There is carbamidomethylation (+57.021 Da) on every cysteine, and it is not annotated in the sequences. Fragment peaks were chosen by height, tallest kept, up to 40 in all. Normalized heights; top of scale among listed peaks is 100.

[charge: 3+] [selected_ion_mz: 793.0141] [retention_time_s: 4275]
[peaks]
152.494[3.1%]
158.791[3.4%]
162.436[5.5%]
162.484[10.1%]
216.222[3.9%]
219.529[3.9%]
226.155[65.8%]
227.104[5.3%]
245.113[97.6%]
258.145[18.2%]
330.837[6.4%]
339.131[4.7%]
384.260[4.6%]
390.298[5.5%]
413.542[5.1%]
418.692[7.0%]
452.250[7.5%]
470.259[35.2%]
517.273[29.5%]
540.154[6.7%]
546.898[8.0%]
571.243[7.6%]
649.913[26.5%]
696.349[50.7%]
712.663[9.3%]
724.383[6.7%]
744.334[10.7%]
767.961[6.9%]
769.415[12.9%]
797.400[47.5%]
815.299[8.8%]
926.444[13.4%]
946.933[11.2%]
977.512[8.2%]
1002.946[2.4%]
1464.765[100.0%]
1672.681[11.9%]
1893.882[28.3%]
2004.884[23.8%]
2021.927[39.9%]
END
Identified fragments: 245.113: y2, 470.259: y4, 696.349: y6, 797.400: y7, 926.444: y8, 1464.765: y13, 258.145: b3, 227.104: y2-H2O, 452.250: y4-H2O, 946.933: y17-H3PO4^2, 2021.927: y18-H3PO4, 571.243: b6-H3PO4, 815.299: b8-H3PO4, 226.155: PK internal
Likeliest peptide: SGIES(ph)DEDPEAKIETPEPKPE
P(correct): 90%
Close rivals: none in contention
Calculated mass: 2376.0258 Da
Error: -2.2 ppm
Share of listed intensity explained: 67%
Bond coverage: 7 of 20
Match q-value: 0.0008
From protein: Myosin-9 (LOC113067894, A0A6P6MIF4)
Protein positions: 1965-1985

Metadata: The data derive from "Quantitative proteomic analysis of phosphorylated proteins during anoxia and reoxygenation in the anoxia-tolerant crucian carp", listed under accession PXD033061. The sample comes from Carassius carassius. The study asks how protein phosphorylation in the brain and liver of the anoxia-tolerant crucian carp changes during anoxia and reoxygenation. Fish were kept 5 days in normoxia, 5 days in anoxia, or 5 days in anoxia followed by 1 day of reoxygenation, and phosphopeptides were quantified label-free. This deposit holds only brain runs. The sample: material: brain; extract: phosphopeptides (TiO2 enrichment). Enzyme: trypsin. The mass spectrometer was Q Exactive.